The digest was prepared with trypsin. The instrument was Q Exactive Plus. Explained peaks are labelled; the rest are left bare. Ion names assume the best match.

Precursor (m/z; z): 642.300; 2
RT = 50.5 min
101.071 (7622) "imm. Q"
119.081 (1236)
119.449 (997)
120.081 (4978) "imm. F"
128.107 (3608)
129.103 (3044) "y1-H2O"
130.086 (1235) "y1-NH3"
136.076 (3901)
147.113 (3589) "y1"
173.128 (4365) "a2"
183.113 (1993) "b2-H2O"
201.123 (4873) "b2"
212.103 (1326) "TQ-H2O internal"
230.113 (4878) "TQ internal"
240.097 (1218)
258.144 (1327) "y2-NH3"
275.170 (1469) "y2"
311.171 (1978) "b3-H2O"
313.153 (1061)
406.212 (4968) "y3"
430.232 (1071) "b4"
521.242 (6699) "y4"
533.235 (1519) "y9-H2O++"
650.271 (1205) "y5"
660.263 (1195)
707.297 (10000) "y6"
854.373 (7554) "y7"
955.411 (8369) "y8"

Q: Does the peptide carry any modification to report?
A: Yes, it is modified: deamidation on N8.

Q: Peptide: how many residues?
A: A total of 11 residues.

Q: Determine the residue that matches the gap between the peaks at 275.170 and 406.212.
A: The spacing comes out at 131.042. That corresponds to methionine (M), residue mass 131.040.

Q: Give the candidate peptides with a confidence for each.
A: VTQTFGEN[+0.9840]MQK (confidence 98%)

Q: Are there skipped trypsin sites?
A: It has none.